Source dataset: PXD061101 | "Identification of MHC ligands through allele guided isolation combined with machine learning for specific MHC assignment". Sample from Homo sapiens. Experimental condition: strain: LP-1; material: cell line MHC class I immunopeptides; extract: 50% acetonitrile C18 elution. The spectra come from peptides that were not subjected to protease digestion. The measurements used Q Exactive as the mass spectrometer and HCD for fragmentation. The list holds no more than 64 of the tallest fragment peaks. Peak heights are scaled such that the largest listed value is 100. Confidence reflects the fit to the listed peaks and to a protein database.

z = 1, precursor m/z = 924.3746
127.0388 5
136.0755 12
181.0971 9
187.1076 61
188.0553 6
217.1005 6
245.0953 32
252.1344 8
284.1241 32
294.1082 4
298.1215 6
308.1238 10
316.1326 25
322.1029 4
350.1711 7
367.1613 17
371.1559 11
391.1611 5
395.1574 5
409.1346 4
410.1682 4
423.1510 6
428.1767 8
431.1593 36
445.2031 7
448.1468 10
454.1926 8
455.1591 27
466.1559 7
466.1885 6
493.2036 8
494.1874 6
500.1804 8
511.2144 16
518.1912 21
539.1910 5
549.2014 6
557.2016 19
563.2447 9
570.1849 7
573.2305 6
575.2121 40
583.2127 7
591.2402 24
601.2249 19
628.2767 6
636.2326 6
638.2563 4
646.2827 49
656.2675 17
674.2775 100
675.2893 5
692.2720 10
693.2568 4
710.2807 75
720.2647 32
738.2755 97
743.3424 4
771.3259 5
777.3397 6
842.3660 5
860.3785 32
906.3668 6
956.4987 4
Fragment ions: 674.28 (b7-CH4SO), 738.28 (b7), 710.28 (a7), 187.11 (y2), 575.21 (b6), 431.16 (b4), 720.26 (b7-H2O), 284.12 (internal PAD), 245.10 (b2), 860.38 (precursor-CH4SO), 316.13 (b3), 591.24 (y6-H2O), 518.19 (b5), 557.20 (b6-H2O), 367.16 (b4-CH4SO), 511.21 (b6-CH4SO), 136.08 (immonium Y), 371.16 (internal PADS), 308.12 (internal SGY), 181.10 (b2-CH4SO), 428.18 (internal PADSG), 252.13 (b3-CH4SO), 454.19 (b5-CH4SO), 500.18 (b5-H2O), 350.17 (y3), 906.37 (precursor-H2O), 423.15 (internal DSGY), 777.34 (y8), 217.10 (a2), 771.33 (b8-CH4SO)
Candidate sequences:
* M[+15.9949]PADSGYPA (prob. 99%)
PTMs: oxidation on M1; Formula: C39H57N9O15S; Backbone bonds with an ion: 7 of 8; From protein: V-type proton ATPase catalytic subunit A (ATP6V1A, P38606); Protein positions: 368-376; Protein's organism: Homo sapiens; Neutral mass: 923.367 Da